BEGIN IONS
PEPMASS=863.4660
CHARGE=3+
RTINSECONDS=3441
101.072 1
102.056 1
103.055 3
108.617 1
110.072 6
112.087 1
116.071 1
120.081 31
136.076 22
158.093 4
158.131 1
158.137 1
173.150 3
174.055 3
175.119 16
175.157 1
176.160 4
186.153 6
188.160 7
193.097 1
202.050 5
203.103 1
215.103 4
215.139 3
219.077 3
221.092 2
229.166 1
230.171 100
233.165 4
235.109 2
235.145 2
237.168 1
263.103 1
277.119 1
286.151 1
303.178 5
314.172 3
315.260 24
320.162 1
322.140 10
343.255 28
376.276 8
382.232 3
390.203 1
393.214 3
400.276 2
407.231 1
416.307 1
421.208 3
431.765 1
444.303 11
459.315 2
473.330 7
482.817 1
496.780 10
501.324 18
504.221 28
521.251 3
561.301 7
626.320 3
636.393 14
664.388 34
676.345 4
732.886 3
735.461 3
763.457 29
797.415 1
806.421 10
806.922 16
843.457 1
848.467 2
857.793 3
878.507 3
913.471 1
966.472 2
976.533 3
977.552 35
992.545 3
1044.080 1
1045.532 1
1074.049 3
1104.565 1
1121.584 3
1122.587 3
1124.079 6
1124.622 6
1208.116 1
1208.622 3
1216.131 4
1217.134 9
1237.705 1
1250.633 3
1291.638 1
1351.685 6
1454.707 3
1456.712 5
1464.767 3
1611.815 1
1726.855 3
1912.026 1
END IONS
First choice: [TMT6plex]-ITGYVVDFLTEENK[TMT6plex]W[Dioxidation]QR (prob. 90%)
Modified residues: a TMT 6/10/11-plex tag on the N-terminus, a TMT 6/10/11-plex tag on K14 and dioxidation on W15
Elemental formula: C112[13C]8H184N26[15N]2O35
Calculated mass: 2587.3688 Da
Precursor mass error: +2.8 ppm
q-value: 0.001
Protein: Titin (Ttn, A2ASS6)
Location: 21704-21720
Organism: Mus musculus
Fragment ions: [(101.072, "Imm-Q"), (102.056, "Imm-E"), (112.087, "Imm-R-NH3"), (120.081, "Imm-F"), (136.076, "Imm-Y"), (158.093, "y1-NH3"), (175.119, "y1"), (193.097, "int GY-CO"), (215.103, "int VD"), (215.139, "int LT"), (221.092, "int GY"), (230.171, "whole tag"), (235.109, "int DF-CO"), (263.103, "int DF"), (286.151, "y2-NH3"), (303.178, "y2"), (314.172, "int VVD"), (315.260, "a1"), (320.162, "int GYV"), (322.140, "int TGY"), (343.255, "b1"), (416.307, "a2"), (421.208, "int TGYV"), (444.303, "b2"), (473.330, "a3"), (496.780, "y5++"), (501.324, "b3"), (504.221, "y3-NH3"), (521.251, "y3"), (561.301, "y6++"), (636.393, "a4"), (664.388, "b4"), (676.345, "y8++"), (732.886, "y9++"), (735.461, "a5"), (763.457, "b5"), (797.415, "y10-H2O++"), (806.421, "y10++"), (806.922, "y10++ isotope"), (857.793, "parent-NH3+++"), (878.507, "y4"), (913.471, "y12++"), (977.552, "b7"), (992.545, "y5"), (1104.565, "y6-NH3"), (1121.584, "y6"), (1122.587, "y6 isotope"), (1124.622, "b8"), (1237.705, "b9"), (1250.633, "y7"), (1351.685, "y8"), (1464.767, "y9"), (1726.855, "y11")]

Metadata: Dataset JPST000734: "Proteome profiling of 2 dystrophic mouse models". Sample: Mus musculus. Proteins were digested with trypsin. MS/MS on Q Exactive, fragmentation by HCD.